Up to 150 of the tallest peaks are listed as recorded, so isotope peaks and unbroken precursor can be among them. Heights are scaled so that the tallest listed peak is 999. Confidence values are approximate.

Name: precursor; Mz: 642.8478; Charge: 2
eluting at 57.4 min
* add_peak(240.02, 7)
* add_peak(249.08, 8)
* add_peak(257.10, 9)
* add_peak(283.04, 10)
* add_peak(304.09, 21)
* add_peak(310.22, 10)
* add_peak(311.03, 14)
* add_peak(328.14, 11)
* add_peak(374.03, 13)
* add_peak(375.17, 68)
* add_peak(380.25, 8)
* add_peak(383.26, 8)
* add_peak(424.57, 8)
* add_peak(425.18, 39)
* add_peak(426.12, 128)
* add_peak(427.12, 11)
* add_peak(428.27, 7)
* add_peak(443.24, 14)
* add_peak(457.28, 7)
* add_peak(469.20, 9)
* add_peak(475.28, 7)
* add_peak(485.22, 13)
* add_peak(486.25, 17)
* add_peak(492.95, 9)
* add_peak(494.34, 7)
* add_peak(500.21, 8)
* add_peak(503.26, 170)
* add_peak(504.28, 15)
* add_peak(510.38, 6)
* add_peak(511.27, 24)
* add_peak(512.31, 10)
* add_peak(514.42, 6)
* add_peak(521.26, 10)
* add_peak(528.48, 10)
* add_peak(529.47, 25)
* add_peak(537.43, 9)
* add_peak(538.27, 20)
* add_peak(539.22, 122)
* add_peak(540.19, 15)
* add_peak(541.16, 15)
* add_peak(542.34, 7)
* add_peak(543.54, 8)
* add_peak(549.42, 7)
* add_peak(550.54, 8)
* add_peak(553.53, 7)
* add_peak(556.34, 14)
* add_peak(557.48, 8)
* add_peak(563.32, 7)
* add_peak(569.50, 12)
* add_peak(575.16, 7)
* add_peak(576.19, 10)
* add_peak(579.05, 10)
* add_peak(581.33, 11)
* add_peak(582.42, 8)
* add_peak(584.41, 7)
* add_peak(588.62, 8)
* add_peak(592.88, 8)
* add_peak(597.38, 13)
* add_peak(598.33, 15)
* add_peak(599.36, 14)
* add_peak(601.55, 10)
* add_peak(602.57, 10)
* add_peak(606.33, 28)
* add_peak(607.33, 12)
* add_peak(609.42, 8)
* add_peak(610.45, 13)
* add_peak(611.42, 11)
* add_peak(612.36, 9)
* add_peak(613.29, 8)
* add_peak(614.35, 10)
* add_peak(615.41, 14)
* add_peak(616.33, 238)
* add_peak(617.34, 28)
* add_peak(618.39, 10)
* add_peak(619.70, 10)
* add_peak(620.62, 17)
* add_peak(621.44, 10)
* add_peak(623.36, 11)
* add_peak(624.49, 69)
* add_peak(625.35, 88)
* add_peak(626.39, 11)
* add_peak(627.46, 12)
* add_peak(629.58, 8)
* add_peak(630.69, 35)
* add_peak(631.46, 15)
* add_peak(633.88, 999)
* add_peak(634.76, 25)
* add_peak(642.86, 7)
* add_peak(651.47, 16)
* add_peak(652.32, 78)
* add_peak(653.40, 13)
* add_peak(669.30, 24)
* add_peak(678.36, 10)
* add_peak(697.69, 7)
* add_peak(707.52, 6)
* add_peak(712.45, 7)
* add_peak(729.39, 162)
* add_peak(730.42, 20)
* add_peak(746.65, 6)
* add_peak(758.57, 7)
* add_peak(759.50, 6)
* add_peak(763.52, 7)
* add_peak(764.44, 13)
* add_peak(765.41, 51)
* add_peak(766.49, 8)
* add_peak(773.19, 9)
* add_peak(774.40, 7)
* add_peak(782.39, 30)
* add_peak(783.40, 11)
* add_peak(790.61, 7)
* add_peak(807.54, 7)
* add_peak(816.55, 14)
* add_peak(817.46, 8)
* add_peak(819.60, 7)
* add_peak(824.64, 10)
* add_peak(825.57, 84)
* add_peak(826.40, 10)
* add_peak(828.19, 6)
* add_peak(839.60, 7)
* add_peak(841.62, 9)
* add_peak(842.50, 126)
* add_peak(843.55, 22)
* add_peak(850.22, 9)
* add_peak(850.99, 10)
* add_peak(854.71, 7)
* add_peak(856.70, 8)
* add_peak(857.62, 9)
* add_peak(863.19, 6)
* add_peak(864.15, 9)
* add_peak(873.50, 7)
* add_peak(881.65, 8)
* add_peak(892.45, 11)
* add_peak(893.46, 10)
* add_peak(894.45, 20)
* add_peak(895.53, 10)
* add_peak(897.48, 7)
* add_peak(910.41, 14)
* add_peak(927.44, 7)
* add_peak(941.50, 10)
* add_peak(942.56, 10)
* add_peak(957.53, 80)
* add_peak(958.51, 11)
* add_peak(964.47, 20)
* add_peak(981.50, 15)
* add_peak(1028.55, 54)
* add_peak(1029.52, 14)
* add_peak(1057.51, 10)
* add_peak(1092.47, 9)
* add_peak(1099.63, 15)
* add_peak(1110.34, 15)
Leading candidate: QGAADLLLQAER, firm, 99%
Molecular formula: C54H93N17O19
Theoretical neutral mass: 1283.6834 Da
Explained intensity: 63%
Precursor neutral mass: 1283.681 Da
Ion assignments: 304.09 = y2; 375.17 = y3; 503.26 = y4; 616.33 = y5; 729.39 = y6; 842.50 = y7; 957.53 = y8; 1028.55 = y9; 669.30 = b7; 782.39 = b8; 425.18 = b5-H2O; 426.12 = b5-NH3; 538.27 = b6-H2O; 539.22 = b6-NH3; 652.32 = b7-NH3; 765.41 = b8-NH3; 633.88 = parent-H2O++; 427.12 = b5-NH3 iso1; 504.28 = y4 iso1; 540.19 = b6-NH3 iso1; 617.34 = y5 iso1; 653.40 = b7-NH3 iso1; 730.42 = y6 iso1; 766.49 = b8-NH3 iso1; 783.40 = b8 iso1; 843.55 = y7 iso1; 958.51 = y8 iso1; 1029.52 = y9 iso1

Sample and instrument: Cleaved with trypsin. Instrument used: LTQ Orbitrap Velos. Fragmentation used: CID. Fragment masses are of low resolution, good to about 0.5 m/z.